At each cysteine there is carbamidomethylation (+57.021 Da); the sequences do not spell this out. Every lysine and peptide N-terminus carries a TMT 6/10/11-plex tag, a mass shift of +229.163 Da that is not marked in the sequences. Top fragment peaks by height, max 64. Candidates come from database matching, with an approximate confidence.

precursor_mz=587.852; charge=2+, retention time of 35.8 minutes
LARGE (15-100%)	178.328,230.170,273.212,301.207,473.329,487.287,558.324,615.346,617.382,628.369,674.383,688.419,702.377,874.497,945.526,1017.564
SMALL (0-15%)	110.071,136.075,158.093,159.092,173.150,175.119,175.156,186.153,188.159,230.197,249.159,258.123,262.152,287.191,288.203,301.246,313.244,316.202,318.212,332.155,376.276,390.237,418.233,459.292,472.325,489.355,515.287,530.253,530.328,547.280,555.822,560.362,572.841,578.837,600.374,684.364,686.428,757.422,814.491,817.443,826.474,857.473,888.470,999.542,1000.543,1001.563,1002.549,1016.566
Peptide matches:
* AWAGSPK	very strong, 99%
PTMs: only the fixed ones | Theoretical neutral mass: 1173.6912 Da | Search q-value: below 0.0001 | Organism: Homo sapiens | Precursor neutral mass: 1173.689 Da | Residues the ladder does not order: none
What each peak is: 159.092 (imm. W), 230.170 (tag ion), 258.123 (int WA), 273.212 (a1), 301.207 (b1), 376.276 (y1), 459.292 (a2), 473.329 (y2), 487.287 (b2), 530.328 (a3), 558.324 (b3), 560.362 (y3), 615.346 (b4), 617.382 (y4), 674.383 (a5), 684.364 (b5-H2O), 688.419 (y5), 702.377 (b5), 857.473 (y6-NH3), 874.497 (y6)

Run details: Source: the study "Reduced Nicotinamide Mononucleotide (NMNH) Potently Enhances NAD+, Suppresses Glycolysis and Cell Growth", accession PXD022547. The material is from Homo sapiens. Sample details: material: cultured cells. Proteins were digested with trypsin. Note that the data were acquired on Orbitrap Fusion Lumos with HCD fragmentation.